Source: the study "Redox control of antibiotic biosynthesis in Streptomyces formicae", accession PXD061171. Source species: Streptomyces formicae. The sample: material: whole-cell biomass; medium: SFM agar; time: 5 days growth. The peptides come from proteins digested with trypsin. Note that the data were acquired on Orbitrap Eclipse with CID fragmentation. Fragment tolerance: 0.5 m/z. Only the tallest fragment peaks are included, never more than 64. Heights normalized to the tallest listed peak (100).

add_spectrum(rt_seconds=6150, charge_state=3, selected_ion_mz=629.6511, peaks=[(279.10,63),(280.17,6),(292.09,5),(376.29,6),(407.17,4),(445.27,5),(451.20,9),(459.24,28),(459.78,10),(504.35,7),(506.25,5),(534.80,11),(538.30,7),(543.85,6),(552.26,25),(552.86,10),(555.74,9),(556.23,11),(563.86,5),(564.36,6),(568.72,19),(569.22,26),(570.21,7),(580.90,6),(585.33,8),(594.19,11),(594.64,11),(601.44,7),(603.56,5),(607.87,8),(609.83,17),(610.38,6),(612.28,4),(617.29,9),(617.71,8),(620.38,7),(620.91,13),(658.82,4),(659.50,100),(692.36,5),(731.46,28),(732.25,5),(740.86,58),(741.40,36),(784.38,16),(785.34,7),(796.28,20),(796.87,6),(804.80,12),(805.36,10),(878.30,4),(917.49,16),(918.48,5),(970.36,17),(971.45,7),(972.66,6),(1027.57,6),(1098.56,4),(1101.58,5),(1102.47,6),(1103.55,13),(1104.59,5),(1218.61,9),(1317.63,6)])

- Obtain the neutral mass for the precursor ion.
  Take the m/z, subtract 1.00728, multiply what remains by 3, and you get 1885.931 Da.

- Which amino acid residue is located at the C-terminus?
  Y (tyrosine).

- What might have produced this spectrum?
  (tmtpro)-AAGLNWWDVYQPY - confident

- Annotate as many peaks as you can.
  y2 at 279.10; b1 at 376.29; y3 at 407.17; b6 2+ at 459.24; b3 at 504.35; b7 2+ or y4-H2O at 552.26; b8 2+ at 609.83; b4 at 617.29; b9 2+ at 659.50; b5 at 731.46; b10 2+ at 740.86; y6 at 784.38; y6 isotope at 785.34; b11 2+ at 804.80; b6 at 917.49; b6 isotope at 918.48; y7 at 970.36; y7 isotope at 971.45; b7 at 1103.55; b7 isotope at 1104.59; b8 at 1218.61; b9 at 1317.63

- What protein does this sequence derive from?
  Alpha-amylase (KY5_2222, A0A291Q620), residues 88 to 100.